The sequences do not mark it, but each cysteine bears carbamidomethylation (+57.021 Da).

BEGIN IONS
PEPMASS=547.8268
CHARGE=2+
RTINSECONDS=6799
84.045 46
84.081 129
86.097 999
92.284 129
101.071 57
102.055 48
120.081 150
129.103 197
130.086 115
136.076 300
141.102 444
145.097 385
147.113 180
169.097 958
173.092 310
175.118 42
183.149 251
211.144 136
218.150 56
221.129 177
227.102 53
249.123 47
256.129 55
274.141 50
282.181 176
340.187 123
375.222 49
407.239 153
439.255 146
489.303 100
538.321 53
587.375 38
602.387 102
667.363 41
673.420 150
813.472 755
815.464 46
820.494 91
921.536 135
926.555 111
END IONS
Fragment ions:
  147.113 y1 +K
  375.222 y3 +VE
  587.375 y5 +LV
  813.472 y7 +PE
  407.239 y7++
  926.555 y8 +L
  169.097 b2 +AP
  282.181 b3 +L
  129.103 y1-H2O
  130.086 y1-NH3
  141.102 a2
  183.149 PL-CO internal
  211.144 PL internal
  227.102 PE internal
  340.187 LPE internal
  439.255 PELV internal
  538.321 PELVV internal
  667.363 PELVVE internal
  84.045 Imm-E-H2O
  84.081 Imm-K-NH3
  86.097 Imm-L/I
  102.055 Imm-E
Candidates, best first:
1. APLPELVVEK - very high
Formula: C51H87N11O15 | Monoisotopic mass: 1093.6383 Da | Precursor mass error: +0.7 ppm | Intensity explained: 69% | Cleavages seen: 5 of 9 | Source protein: Cathepsin propeptide inhibitor domain-containing protein (THAPSDRAFT_4439, B8BZA2) | Precursor neutral mass: 1093.639 Da | Order taken from the database: A1-P2, P4-E5, L6-V7, V8-E9
Likely also present: TATFAIGTLAK [z=2] - b2 173.092, y2 218.150, b3 274.141, y5 489.303, y6 602.387, y7 673.420, y8 820.494, y9 921.536

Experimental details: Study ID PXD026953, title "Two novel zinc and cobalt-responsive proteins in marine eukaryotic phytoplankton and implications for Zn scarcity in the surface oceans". Recorded for this sample: organism: Thalassiosira pseudonana; strain: CCMP1335; material: whole cells; treatment: zinc added (no cobalt); time: log phase; medium: EDTA-buffered trace metal seawater medium. Protease: trypsin. Data acquired on Q Exactive.